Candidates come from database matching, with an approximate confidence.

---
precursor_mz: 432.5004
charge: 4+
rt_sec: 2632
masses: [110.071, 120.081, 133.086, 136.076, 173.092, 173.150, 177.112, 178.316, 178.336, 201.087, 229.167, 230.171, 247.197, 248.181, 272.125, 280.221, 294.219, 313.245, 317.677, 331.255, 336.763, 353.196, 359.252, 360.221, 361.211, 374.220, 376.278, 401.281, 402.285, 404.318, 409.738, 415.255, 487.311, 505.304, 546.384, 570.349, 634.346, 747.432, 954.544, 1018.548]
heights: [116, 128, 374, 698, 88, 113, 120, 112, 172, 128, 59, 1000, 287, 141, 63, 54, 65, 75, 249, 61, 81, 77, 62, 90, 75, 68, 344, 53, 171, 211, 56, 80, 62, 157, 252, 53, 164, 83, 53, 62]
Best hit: M(ox)K(tmt)EIAEAYLGK(tmt) (99%)
Modified residues: oxidation on M1, a TMT 6/10/11-plex tag on K2 and a TMT 6/10/11-plex tag on K11
Elemental formula: C72[13C]8H133N15[15N]2O22S
Mass error: -0.9 ppm
Explained intensity: 52%
Bond coverage: 7 of 10
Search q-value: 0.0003
Stretches of unproven order: M1-K2, E6-A7, L9-G10
Matched peaks:
* 136.076 = immonium Y
* 230.171 = intact tag
* 272.125 = int AEA
* 317.677 = b3++
* 359.252 = y1-NH3
* 374.220 = b4++
* 376.278 = y1
* 409.738 = b5++
* 505.304 = b2
* 546.384 = y3
* 570.349 = b3-CH4SO
* 634.346 = b3
* 747.432 = b4
* 1018.548 = b7

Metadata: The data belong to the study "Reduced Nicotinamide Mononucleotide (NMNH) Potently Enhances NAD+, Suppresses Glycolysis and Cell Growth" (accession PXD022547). Organism(s): Homo sapiens. The sample: material: cultured cells. The protease used was trypsin. Recorded with HCD fragmentation (instrument: Orbitrap Fusion Lumos).